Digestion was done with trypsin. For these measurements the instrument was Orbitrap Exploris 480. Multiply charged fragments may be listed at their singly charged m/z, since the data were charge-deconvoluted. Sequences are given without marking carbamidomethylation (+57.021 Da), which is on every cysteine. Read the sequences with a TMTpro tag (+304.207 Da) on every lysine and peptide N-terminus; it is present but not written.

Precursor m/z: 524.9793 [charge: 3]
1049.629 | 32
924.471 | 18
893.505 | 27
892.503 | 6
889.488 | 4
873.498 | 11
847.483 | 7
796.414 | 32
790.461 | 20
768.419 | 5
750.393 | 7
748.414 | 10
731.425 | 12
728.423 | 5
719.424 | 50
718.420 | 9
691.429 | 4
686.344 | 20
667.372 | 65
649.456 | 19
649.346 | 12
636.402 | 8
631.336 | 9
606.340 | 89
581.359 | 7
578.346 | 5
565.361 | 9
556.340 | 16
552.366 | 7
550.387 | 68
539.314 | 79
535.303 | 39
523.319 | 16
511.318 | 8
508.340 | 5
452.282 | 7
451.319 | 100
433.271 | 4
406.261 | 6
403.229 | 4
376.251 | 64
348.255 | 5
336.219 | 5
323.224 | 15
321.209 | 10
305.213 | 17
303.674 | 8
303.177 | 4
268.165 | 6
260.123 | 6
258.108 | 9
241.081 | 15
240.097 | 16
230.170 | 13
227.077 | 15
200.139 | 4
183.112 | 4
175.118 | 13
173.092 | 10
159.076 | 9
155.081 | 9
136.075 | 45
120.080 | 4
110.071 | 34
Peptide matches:
1) AYQEQVVK 0.99
Precursor mass error: -0.5 ppm | Share of listed intensity explained: 46% | Bonds covered: 7 of 7 | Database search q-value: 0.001 | Order not shown by the fragments: none
Ions assigned: 451.319: y1, 550.387: y2, 649.456: y3, 376.251: b1, 539.314: b2, 667.372: b3, 796.414: b4, 924.471: b5, 348.255: a1, 511.318: a2, 768.419: a4, 240.097: int(QE-H2O), 258.108: int(QE), 136.075: Imm-Y, 305.213: tag ion